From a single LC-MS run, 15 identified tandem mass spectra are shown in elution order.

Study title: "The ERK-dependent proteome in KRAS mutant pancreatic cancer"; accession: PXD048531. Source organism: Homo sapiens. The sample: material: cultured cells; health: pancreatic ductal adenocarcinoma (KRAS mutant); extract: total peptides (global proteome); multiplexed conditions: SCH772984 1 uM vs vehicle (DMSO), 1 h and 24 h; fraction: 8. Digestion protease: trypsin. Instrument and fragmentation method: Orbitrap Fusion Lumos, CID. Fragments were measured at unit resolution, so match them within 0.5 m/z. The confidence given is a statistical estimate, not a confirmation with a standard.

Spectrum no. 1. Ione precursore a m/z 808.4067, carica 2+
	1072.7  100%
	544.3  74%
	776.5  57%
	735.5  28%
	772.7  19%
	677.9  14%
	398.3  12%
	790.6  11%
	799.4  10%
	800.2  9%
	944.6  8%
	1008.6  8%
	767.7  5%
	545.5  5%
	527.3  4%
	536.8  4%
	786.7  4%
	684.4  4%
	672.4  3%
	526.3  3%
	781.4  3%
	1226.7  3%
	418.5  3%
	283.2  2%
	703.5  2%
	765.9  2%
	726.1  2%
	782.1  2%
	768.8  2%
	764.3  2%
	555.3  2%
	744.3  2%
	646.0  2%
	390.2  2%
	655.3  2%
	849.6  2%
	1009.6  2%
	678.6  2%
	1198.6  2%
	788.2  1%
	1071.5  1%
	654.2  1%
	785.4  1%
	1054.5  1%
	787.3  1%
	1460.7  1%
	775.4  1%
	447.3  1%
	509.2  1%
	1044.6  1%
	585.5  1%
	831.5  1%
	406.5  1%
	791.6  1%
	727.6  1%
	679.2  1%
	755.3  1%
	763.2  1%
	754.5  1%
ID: [TMTpro]-IHEM[Oxidation]LQPGQDQ
Conf.: secure, 99%
Mass error: -0.5 ppm | Bond coverage: 8 of 10 | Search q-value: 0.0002 | Residues whose order the peaks leave open: H2-E3, M4-L5
Labelled peaks:
* 390.2 = y3 +QDQ
* 447.3 = y4 +G
* 544.3 = y5 +P
* 672.4 = y6 +Q
* 418.5 = b1 +[TMTpro]-I
* 684.4 = b3 +HE
* 944.6 = b5 +M[Oxidation]L
* 1072.7 = b6 +Q
* 536.8 = b6^2
* 1226.7 = b8 +PG
* 677.9 = b9^2 +Q
* 735.5 = b10^2 +D
* 526.3 = y5-H2O
* 527.3 = y5-NH3
* 799.4 = prec-H2O^2
* 545.5 = y5+i

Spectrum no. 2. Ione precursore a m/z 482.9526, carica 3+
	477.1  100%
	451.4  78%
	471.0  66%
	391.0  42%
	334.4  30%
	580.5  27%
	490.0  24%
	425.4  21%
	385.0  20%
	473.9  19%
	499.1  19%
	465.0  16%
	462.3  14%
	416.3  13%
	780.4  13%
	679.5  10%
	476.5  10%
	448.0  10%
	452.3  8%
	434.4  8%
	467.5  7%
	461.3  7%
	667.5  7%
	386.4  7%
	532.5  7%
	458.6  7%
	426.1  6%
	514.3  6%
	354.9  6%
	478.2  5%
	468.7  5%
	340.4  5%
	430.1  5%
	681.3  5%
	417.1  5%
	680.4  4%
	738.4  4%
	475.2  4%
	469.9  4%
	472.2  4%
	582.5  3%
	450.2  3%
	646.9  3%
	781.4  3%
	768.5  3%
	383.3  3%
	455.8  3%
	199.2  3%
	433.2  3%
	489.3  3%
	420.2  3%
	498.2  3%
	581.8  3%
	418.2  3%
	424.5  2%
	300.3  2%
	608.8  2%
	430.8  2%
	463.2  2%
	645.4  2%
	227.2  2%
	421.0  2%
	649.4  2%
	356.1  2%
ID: [TMTpro]-QVFTSEK[TMTpro]
Conf.: secure, 98%
Mass error: -1.1 ppm | Bond coverage: 4 of 6 | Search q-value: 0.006 | Residues whose order the peaks leave open: Q1-F3
Labelled peaks:
* 451.4 = y1 +K[TMTpro]
* 580.5 = y2 +E
* 667.5 = y3 +S
* 334.4 = y3^2
* 768.5 = y4 +T
* 385.0 = y4^2
* 679.5 = b3 +[TMTpro]-QVF
* 780.4 = b4 +T
* 391.0 = b4^2
* 649.4 = y3-H2O
* 425.4 = b5-H2O^2
* 490.0 = b6-H2O^2
* 499.1 = b6^2 or y6-H2O^2
* 477.1 = prec-H2O^3
* 452.3 = y1+i
* 680.4 = b3+i
* 781.4 = b4+i

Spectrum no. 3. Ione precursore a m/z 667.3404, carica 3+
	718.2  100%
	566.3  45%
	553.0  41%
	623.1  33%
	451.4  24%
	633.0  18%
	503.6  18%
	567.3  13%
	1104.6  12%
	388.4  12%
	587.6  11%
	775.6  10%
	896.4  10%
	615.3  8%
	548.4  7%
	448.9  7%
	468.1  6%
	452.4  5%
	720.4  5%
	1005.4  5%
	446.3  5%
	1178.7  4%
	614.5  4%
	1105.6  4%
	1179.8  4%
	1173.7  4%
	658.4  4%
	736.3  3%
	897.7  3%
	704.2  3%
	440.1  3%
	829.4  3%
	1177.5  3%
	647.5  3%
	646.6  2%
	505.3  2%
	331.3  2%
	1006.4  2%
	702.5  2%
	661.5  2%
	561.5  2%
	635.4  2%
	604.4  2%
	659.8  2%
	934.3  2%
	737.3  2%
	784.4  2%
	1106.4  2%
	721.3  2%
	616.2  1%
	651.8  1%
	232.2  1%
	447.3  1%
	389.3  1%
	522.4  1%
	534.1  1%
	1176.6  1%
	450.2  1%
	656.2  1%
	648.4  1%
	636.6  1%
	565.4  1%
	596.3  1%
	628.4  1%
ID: [TMTpro]-GC[Carbamidomethyl]PEDAAVC[Carbamidomethyl]AVDK[TMTpro]
Conf.: secure, 99%
Mass error: -0.3 ppm | Bond coverage: 5 of 12 | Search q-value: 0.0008 | Residues whose order the peaks leave open: G1-A7, A10-V11
Labelled peaks:
* 451.4 = y1 +K[TMTpro]
* 566.3 = y2 +D
* 736.3 = y4 +AV
* 896.4 = y5 +C[Carbamidomethyl]
* 448.9 = y5^2
* 1005.4 = b7
* 503.6 = b7^2
* 1104.6 = b8 +V
* 553.0 = b8^2
* 633.0 = b9^2 +C[Carbamidomethyl]
* 718.2 = b11^2 +AV
* 775.6 = b12^2 +D
* 548.4 = y2-H2O
* 647.5 = y3-H2O
* 720.4 = a4
* 661.5 = prec-H2O^3
* 452.4 = y1+i
* 567.3 = y2+i
* 648.4 = y3-H2O+i
* 737.3 = y4+i
* 1006.4 = b7+i
* 1105.6 = b8+i

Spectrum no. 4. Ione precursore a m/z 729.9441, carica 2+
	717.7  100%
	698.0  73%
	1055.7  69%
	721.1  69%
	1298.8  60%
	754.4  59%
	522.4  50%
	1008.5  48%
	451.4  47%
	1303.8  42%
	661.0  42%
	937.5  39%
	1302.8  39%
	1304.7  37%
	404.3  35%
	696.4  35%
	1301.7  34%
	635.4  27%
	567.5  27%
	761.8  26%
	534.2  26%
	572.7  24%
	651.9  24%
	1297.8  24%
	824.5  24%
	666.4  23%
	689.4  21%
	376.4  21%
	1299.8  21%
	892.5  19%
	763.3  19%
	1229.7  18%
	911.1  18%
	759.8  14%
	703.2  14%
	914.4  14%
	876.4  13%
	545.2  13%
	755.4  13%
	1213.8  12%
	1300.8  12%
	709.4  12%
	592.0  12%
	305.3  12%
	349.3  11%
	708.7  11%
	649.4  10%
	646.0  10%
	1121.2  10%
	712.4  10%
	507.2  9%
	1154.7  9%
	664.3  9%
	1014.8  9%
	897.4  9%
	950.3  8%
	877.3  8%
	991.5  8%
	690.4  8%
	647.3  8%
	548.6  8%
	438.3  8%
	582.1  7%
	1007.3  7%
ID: [TMTpro]-VYEQLAK[TMTpro]
Conf.: secure, 99%
Mass error: -0.2 ppm | Bond coverage: 6 of 6 | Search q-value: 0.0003 | Residues whose order the peaks leave open: none
Labelled peaks:
* 451.4 = y1 +K[TMTpro]
* 522.4 = y2 +A
* 635.4 = y3 +L
* 763.3 = y4 +Q
* 892.5 = y5 +E
* 1055.7 = y6 +Y
* 404.3 = b1 +[TMTpro]-V
* 567.5 = b2 +Y
* 696.4 = b3 +E
* 824.5 = b4 +Q
* 937.5 = b5 +L
* 1008.5 = b6 +A
* 991.5 = b6-NH3
* 376.4 = a1
* 721.1 = prec-H2O^2

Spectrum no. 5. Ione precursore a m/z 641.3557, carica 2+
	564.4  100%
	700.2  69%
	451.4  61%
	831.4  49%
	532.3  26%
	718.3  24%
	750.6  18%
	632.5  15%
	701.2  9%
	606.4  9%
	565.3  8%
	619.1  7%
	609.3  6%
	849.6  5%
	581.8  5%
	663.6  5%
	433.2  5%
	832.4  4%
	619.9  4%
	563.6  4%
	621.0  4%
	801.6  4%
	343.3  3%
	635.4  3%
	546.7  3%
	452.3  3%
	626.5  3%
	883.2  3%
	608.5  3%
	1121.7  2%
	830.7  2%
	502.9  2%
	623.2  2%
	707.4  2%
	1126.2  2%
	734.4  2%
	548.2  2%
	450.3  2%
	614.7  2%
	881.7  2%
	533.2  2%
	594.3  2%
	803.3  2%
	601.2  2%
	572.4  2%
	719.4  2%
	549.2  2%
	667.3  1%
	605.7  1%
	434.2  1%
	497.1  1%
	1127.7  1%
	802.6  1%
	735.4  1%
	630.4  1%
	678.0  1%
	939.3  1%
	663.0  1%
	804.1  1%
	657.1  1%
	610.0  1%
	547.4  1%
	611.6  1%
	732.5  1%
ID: [Acetyl]-M[Oxidation]NEVSVIK[TMTpro]
Conf.: secure, 99%
Mass error: -0.2 ppm | Bond coverage: 5 of 7 | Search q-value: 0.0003 | Residues whose order the peaks leave open: M1-E3
Labelled peaks:
* 451.4 = y1 +K[TMTpro]
* 564.4 = y2 +I
* 663.6 = y3 +V
* 750.6 = y4 +S
* 849.6 = y5 +V
* 433.2 = b3 +[Acetyl]-M[Oxidation]NE
* 532.3 = b4 +V
* 619.1 = b5 +S
* 718.3 = b6 +V
* 831.4 = b7 +I
* 700.2 = b6-H2O
* 632.5 = prec-H2O^2
* 434.2 = b3+i
* 452.3 = y1+i
* 533.2 = b4+i
* 565.3 = y2+i
* 701.2 = b6-H2O+i
* 719.4 = b6+i
* 832.4 = b7+i

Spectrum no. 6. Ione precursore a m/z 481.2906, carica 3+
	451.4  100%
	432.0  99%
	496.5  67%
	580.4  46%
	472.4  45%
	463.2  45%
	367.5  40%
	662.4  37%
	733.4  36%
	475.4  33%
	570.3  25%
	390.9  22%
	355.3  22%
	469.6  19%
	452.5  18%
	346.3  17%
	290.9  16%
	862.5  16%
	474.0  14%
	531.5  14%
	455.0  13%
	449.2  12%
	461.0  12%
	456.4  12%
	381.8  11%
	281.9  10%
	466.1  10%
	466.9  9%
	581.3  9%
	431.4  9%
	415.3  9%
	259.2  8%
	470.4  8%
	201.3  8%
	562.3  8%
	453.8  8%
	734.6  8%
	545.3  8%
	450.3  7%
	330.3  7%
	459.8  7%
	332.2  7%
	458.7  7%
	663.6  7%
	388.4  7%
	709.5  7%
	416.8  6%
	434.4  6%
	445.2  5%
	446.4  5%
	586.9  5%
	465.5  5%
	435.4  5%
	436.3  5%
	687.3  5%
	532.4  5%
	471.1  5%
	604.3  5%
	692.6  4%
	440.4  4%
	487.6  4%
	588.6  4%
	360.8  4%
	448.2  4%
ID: [TMTpro]-LIMAEEK[TMTpro]
Conf.: probable, 85%
Close rivals: [TMTpro]-LLMAEEK[TMTpro] (outside chance, 10%)
Mass error: -0.5 ppm | Bond coverage: 5 of 6 | Residues whose order the peaks leave open: L1-I2
Labelled peaks for the leading candidate:
* 451.4 = y1 +K[TMTpro]
* 580.4 = y2 +E
* 290.9 = y2^2
* 709.5 = y3 +E
* 355.3 = y3^2
* 390.9 = y4^2 +A
* 456.4 = y5^2 +M
* 531.5 = b2 +[TMTpro]-LI
* 662.4 = b3 +M
* 733.4 = b4 +A
* 367.5 = b4^2
* 862.5 = b5 +E
* 432.0 = b5^2
* 496.5 = b6^2 +E
* 381.8 = y4-H2O^2
* 475.4 = prec-H2O^3
* 452.5 = y1+i
* 532.4 = b2+i
* 581.3 = y2+i
* 663.6 = b3+i
* 734.6 = b4+i

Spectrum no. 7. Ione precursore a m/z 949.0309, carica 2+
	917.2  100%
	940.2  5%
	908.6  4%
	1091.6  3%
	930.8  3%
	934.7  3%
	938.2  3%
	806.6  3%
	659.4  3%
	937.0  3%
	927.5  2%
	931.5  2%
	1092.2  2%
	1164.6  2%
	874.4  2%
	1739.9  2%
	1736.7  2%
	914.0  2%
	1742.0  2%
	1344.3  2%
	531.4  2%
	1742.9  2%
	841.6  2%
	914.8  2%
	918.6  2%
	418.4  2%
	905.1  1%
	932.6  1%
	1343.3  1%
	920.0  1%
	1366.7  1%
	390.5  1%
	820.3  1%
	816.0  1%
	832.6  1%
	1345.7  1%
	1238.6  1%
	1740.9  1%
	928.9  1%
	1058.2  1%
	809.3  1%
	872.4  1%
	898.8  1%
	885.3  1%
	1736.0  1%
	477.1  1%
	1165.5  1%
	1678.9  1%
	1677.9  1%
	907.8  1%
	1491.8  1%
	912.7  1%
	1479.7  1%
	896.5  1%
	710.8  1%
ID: [TMTpro]-LLQM[Oxidation]PSVVNYSGLR
Conf.: probable, 90%
Mass error: +0.5 ppm | Bond coverage: 2 of 13 | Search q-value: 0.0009 | Residues whose order the peaks leave open: L1-Q3, P5-R14
Labelled peaks:
* 1091.6 = y10
* 659.4 = b3 +[TMTpro]-LLQ
* 806.6 = b4 +M[Oxidation]
* 940.2 = prec-H2O^2

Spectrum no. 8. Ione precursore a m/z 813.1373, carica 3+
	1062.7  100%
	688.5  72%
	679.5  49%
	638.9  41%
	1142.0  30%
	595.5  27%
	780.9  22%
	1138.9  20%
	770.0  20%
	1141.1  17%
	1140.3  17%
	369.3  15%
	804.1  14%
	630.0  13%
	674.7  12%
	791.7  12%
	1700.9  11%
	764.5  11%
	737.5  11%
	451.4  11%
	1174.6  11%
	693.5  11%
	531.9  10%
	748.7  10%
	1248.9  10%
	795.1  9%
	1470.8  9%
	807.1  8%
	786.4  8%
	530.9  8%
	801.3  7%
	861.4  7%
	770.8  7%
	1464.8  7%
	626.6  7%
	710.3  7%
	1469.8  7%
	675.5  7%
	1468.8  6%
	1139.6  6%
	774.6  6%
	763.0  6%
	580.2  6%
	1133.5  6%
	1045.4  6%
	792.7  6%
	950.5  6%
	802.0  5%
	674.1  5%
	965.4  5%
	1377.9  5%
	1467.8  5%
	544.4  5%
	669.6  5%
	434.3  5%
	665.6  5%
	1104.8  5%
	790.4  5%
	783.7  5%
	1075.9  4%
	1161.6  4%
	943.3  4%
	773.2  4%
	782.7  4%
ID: [TMTpro]-K[TMTpro]PLLESVPYEEALANR
Conf.: secure, 99%
Mass error: +1.1 ppm | Bond coverage: 7 of 15 | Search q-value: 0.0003 | Residues whose order the peaks leave open: P2-L4, Y9-E11, A12-R16
Labelled peaks:
* 544.4 = y5
* 965.4 = y8 +YEE
* 1062.7 = y9 +P
* 531.9 = y9^2
* 1161.6 = y10 +V
* 1377.9 = y12 +ES
* 1700.9 = y15 +PLL
* 369.3 = b1^2 +[TMTpro]-K[TMTpro]
* 530.9 = b4^2 +PLL
* 595.5 = b5^2 +E
* 638.9 = b6^2 +S
* 688.5 = b7^2 +V
* 679.5 = b7-H2O^2
* 1248.9 = y11 or a6

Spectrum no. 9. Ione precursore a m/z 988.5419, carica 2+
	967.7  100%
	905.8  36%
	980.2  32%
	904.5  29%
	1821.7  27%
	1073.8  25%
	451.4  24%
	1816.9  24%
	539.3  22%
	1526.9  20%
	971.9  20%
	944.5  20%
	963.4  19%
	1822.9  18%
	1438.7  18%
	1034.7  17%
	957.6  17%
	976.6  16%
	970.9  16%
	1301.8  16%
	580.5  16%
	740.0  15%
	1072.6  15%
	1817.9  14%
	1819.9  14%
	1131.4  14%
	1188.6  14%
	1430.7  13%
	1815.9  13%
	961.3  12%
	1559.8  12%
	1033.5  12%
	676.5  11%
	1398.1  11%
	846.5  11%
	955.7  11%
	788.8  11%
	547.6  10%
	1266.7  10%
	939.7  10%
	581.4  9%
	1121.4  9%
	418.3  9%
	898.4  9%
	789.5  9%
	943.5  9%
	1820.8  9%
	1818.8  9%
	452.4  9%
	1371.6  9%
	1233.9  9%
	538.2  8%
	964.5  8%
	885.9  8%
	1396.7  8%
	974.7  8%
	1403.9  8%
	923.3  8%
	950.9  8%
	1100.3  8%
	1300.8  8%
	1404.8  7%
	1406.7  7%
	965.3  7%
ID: [TMTpro]-LEELDESYIEK[TMTpro]
Conf.: probable, 90%
Mass error: +2.3 ppm | Bond coverage: 8 of 10 | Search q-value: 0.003 | Residues whose order the peaks leave open: S7-I9
Labelled peaks:
* 451.4 = y1 +K[TMTpro]
* 580.5 = y2 +E
* 943.5 = y5 +SYI
* 1072.6 = y6 +E
* 1300.8 = y8 +LD
* 418.3 = b1 +[TMTpro]-L
* 547.6 = b2 +E
* 676.5 = b3 +E
* 789.5 = b4 +L
* 904.5 = b5 +D
* 1033.5 = b6 +E
* 1396.7 = b9 +SYI
* 452.4 = y1+i

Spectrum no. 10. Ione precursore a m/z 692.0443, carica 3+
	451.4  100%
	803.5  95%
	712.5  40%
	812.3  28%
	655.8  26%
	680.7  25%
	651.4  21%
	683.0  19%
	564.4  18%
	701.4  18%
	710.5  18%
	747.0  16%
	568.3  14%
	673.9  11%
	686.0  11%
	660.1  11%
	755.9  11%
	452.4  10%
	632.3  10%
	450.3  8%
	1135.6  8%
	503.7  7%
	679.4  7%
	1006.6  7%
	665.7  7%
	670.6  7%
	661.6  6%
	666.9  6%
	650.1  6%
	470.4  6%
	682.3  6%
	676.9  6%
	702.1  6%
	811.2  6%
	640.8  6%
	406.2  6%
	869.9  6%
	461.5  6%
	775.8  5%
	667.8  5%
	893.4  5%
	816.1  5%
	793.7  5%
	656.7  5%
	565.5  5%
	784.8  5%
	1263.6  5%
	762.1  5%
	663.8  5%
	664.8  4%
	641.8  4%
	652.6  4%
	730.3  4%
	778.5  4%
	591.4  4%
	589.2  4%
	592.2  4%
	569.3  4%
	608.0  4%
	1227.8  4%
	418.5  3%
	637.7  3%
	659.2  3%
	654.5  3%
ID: [TMTpro]-LSC[Carbamidomethyl]LDLEQC[Carbamidomethyl]SLK[TMTpro]
Conf.: secure, 99%
Mass error: +0.7 ppm | Bond coverage: 9 of 11 | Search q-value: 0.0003 | Residues whose order the peaks leave open: S2-L4
Labelled peaks:
* 451.4 = y1 +K[TMTpro]
* 564.4 = y2 +L
* 651.4 = y3 +S
* 591.4 = y7^2
* 418.5 = b1 +[TMTpro]-L
* 778.5 = b4 +SC[Carbamidomethyl]L
* 1006.6 = b6 +DL
* 1135.6 = b7 +E
* 568.3 = b7^2
* 1263.6 = b8 +Q
* 632.3 = b8^2
* 712.5 = b9^2 +C[Carbamidomethyl]
* 755.9 = b10^2 +S
* 812.3 = b11^2 +L
* 747.0 = b10-H2O^2
* 803.5 = b11-H2O^2
* 686.0 = prec-H2O^3
* 452.4 = y1+i
* 565.5 = y2+i
* 652.6 = y3+i

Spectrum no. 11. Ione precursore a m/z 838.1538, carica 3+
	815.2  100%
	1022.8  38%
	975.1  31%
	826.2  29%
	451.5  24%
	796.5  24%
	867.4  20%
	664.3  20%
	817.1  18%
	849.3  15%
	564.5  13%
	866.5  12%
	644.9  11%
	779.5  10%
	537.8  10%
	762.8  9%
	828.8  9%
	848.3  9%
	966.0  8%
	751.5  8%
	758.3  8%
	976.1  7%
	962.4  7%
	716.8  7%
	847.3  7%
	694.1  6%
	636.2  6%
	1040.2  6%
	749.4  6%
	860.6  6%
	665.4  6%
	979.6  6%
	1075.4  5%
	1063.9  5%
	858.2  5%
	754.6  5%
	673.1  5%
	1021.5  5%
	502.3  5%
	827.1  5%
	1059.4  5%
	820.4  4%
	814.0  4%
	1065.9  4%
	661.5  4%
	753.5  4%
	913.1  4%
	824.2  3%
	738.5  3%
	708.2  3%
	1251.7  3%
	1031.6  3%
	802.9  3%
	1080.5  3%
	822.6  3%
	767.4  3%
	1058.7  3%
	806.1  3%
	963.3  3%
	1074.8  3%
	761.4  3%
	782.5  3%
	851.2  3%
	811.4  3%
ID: [TMTpro]-ASPSATLAALTGSTISNTLK[TMTpro]
Conf.: probable, 90%
Mass error: -0.4 ppm | Bond coverage: 7 of 19 | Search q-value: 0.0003 | Residues whose order the peaks leave open: A1-A9, L10-T11, G12-T14, N17-T18
Labelled peaks:
* 451.5 = y1 +K[TMTpro]
* 564.5 = y2 +L
* 779.5 = y4 +NT
* 866.5 = y5 +S
* 979.6 = y6 +I
* 1074.8 = b9
* 537.8 = b9^2
* 644.9 = b11^2 +LT
* 867.4 = b16^2
* 975.1 = b18^2 +NT
* 664.3 = b12-H2O^2
* 815.2 = b15-H2O^2
* 966.0 = b18-H2O^2
* 1022.8 = b19-H2O^2

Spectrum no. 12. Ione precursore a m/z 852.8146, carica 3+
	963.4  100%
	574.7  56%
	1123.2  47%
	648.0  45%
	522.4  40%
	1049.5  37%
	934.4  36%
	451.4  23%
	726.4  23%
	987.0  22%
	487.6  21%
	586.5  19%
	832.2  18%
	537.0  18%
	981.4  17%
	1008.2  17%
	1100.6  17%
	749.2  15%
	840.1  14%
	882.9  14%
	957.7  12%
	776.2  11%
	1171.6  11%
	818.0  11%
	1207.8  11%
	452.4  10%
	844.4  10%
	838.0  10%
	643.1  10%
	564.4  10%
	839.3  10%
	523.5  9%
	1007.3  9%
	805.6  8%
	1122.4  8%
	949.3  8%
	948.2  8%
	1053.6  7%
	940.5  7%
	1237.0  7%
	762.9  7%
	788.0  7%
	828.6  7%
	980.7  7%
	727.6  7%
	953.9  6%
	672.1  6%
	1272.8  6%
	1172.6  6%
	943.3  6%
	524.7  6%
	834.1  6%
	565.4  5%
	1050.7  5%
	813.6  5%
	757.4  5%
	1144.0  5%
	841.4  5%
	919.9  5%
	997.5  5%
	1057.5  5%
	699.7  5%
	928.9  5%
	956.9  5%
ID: [TMTpro]-QLAENLVVIGGTSMLPGFLHR
Conf.: probable, 90%
Mass error: +0.0 ppm | Bond coverage: 5 of 20 | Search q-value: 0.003 | Residues whose order the peaks leave open: Q1-V7, G10-L15, P16-L19, H20-R21
Labelled peaks:
* 726.4 = y6
* 1272.8 = y12
* 537.0 = b7^2
* 1171.6 = b8 +V
* 586.5 = b8^2
* 643.1 = b9^2 +I
* 1123.2 = b19^2
* 840.1 = y16-H2O^2
* 727.6 = y6+i
* 1172.6 = b8+i

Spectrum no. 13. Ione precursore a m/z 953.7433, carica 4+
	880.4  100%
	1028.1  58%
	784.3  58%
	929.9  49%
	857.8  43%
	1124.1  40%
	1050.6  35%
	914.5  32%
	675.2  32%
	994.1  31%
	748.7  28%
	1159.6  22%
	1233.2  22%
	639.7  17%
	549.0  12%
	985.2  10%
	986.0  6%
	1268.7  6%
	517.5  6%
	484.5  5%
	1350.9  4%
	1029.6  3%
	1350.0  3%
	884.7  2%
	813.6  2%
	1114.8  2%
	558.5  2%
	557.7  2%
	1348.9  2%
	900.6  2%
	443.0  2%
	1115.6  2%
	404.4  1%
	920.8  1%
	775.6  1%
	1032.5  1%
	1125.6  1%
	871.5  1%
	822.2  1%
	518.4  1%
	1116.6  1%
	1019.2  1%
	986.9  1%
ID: [TMTpro]-VLPAQATEYAFAFIQVPQDDDARTDAVDSVVR
Conf.: probable, 90%
Mass error: +1.4 ppm | Bond coverage: 11 of 31 | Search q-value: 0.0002 | Residues whose order the peaks leave open: P3-Q5, T7-E8, F13-Q15, P17-R32
Labelled peaks:
* 880.4 = y16^2
* 929.9 = y17^2 +V
* 1350.0 = y24^2
* 404.4 = b1 +[TMTpro]-V
* 517.5 = b2 +L
* 813.6 = b5 +PAQ
* 884.7 = b6 +A
* 1114.8 = b8 +TE
* 639.7 = b9^2 +Y
* 1348.9 = b10 +A
* 675.2 = b10^2
* 748.7 = b11^2 +F
* 784.3 = b12^2 +A
* 558.5 = y5-NH3
* 518.4 = b2+i
* 1115.6 = b8+i

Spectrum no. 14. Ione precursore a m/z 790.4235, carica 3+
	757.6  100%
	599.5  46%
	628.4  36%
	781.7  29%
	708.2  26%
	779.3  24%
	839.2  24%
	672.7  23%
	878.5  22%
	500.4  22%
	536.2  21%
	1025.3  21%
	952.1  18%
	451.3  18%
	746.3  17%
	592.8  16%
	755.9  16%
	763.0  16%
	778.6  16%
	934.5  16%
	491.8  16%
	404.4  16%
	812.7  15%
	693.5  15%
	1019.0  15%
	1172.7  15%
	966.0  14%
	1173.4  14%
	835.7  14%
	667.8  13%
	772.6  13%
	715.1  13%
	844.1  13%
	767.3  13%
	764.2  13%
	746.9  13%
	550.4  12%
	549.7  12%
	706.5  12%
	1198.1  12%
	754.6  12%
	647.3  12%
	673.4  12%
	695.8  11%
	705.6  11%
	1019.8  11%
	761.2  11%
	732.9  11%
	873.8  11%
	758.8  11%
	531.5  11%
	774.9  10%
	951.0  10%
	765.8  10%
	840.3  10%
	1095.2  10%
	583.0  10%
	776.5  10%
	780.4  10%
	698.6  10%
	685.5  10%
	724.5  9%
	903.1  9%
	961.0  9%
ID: [TMTpro]-LISPNLGVVFFNAC[Carbamidomethyl]EAASR
Conf.: probable, 90%
Mass error: -2.0 ppm | Bond coverage: 5 of 18 | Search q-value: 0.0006 | Residues whose order the peaks leave open: L1-I2, S3-V9, N12-A13, C14-E15, A16-R19
Labelled peaks:
* 404.4 = y4
* 693.5 = y6 +C[Carbamidomethyl]E
* 878.5 = y8 +NA
* 1172.7 = y10 +FF
* 531.5 = b2 +[TMTpro]-LI
* 599.5 = b9^2
* 839.2 = b13^2

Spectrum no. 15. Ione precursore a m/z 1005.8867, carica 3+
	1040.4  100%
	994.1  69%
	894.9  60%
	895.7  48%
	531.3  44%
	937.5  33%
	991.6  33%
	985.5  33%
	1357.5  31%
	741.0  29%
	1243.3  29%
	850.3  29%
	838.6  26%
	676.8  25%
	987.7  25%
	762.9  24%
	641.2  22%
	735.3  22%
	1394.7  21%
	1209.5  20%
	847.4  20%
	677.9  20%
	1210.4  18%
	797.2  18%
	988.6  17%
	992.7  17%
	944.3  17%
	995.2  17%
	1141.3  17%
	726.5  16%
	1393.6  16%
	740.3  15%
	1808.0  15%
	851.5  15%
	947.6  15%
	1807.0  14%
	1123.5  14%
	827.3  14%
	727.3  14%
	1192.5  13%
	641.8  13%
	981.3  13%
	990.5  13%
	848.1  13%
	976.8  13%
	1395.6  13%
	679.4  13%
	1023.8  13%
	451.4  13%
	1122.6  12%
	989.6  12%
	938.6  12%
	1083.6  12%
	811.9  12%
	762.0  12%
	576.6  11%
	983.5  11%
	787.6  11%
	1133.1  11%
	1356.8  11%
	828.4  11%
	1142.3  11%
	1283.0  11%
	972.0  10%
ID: [TMTpro]-TLGPNPGLILQALTLSNASDGFNLER
Conf.: probable, 90%
Mass error: +0.7 ppm | Bond coverage: 10 of 25 | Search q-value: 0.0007 | Residues whose order the peaks leave open: T1-L8, I9-L13, N17-A18, G21-F22, N23-L24, E25-R26
Labelled peaks:
* 531.3 = y4
* 735.3 = y6 +GF
* 850.3 = y7 +D
* 937.5 = y8 +S
* 1122.6 = y10 +NA
* 1209.5 = y11 +S
* 981.3 = y18^2
* 797.2 = b13^2
* 847.4 = b14^2 +T
* 1807.0 = b15 +L
* 947.6 = b16^2 +S
* 1040.4 = b18^2 +NA
* 1083.6 = b19^2 +S
* 1141.3 = b20^2 +D
* 1243.3 = b22^2 +GF
* 1356.8 = b24^2 +NL
* 1192.5 = y11-NH3
* 838.6 = b14-H2O^2
* 894.9 = b15-H2O^2
* 851.5 = y7+i
* 938.6 = y8+i
* 1210.4 = y11+i
* 1808.0 = b15+i